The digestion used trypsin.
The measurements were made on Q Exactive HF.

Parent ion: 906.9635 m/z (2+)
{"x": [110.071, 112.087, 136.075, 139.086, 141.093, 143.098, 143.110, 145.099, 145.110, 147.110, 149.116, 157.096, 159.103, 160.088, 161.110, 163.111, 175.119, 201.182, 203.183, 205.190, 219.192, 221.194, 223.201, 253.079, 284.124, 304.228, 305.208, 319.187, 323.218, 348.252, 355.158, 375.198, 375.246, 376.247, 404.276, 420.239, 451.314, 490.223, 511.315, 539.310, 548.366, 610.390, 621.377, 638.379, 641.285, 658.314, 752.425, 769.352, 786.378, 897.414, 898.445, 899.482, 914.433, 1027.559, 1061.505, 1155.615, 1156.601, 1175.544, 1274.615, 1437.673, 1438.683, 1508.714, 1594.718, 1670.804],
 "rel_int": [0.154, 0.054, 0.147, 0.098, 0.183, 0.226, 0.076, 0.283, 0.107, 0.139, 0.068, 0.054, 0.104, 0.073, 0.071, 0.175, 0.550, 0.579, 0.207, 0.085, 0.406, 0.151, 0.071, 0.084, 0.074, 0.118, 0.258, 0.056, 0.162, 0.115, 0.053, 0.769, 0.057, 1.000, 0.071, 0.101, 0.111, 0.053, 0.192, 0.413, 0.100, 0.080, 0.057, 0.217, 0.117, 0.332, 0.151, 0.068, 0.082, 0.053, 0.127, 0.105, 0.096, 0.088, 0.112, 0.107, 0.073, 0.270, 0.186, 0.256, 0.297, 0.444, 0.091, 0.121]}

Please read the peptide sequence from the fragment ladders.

The precursor at m/z 906.9635 with charge 2+ has a neutral mass of 1811.912 Da.

Take water plus a proton (19.018) as the start and read the y series from the C-terminus:
y1 175.119: +156.101 = R
y3 375.198: +200.079 = maybe A + E; order not shown
y4 490.223: +115.025 = D
y6 658.314: +168.091 = maybe A + P; order not shown
y7 786.378: +128.064 = Q
y8 914.433: +128.055 = Q
y9 1061.505: +147.072 = F
y10 1175.544: +114.039 = N
y11 1274.615: +99.071 = V
y12 1437.673: +163.058 = Y
Interval from the last y ion to the full peptide (MH+): 375.25 = A with the terminal +304.21

Take a proton (1.007) as the start and read the b series from the N-terminus:
b1 376.247: +375.240 = A with the terminal +304.21
b2 539.310: +163.063 = Y
b3 638.379: +99.069 = V
b4 752.425: +114.046 = N
b5 899.482: +147.057 = F
b6 1027.559: +128.077 = Q
b7 1155.615: +128.056 = Q

These steps get as far as (itraq8)-AYVNFQQ<gap 168.091>D<gap 200.079>R, leaving the gaps open.

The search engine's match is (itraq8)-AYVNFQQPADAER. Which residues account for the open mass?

PA weighs 168.090, for the gap of 168.091.
AE weighs 200.080, for the gap of 200.079.
The peptide's calculated mass is 1811.911 Da.

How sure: very strong, 99%
Identified fragments: 112.09 = imm(R-NH3) | 136.08 = imm(Y) | 175.12 = y1 | 284.12 = PAD internal | 348.25 = a1 | 355.16 = PADA internal | 375.20 = y3 | 376.25 = b1 | 490.22 = y4 | 511.32 = a2 | 539.31 = b2 | 610.39 = a3 | 638.38 = b3 | 641.29 = y6-NH3 | 658.31 = y6 | 752.43 = b4 | 769.35 = y7-NH3 | 786.38 = y7 | 897.41 = y8-NH3 | 898.45 = parent-NH3^2 | 899.48 = b5 | 914.43 = y8 | 1027.56 = b6 | 1061.51 = y9 | 1155.62 = b7 | 1175.54 = y10 | 1274.62 = y11 | 1437.67 = y12 | 1438.68 = y12 13C